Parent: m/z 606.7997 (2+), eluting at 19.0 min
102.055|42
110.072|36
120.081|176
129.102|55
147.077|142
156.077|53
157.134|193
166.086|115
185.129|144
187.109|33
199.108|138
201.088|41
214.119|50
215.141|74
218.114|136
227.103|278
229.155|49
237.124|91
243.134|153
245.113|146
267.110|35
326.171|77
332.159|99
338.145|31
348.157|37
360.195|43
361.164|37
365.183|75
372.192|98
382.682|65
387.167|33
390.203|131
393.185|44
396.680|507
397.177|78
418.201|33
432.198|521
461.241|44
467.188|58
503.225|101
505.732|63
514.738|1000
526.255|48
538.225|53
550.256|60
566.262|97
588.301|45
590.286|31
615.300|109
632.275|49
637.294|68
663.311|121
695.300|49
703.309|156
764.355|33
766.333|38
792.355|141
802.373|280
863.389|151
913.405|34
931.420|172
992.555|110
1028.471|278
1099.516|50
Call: IAPEVAEHEAF
Certainty: confident
Alternatives: none
Formula: C55H81N13O18
Calculated monoisotopic mass: 1211.5823 Da
Error: +2.1 ppm
Explained intensity: 52%
Peptide ends: one end was not made by the enzyme
Ions assigned:
immonium E	102.055
immonium H	110.072
immonium F	120.081
a2	157.134
y1	166.086
b2	185.129
PE-CO internal	199.108
AE internal	201.088
PE internal	227.103
y2	237.124
EH internal	267.110
PEV internal	326.171
AEH internal	338.145
y3-H2O	348.157
AEHE internal	467.188
y4	503.225
y9-H2O 2+	505.732
y9 2+	514.738
PEVAE internal	526.255
y10 2+	550.256
y5	632.275
PEVAEH internal	663.311
y6	703.309
y7	802.373
y8-H2O	913.405
y8	931.420
y9	1028.471
y10	1099.516

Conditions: Sample conditions: organism: Desulfofundulus kuznetsovii; strain: TPOSR; material: cells; genotype: wild type; treatment: electron donor: lactate (control); dose: 20 mM; time: mid-exponential phase; setting: 55 °C. Digestion of the proteins employed trypsin. Instrument: Orbitrap Exploris 480 (fragmentation by HCD).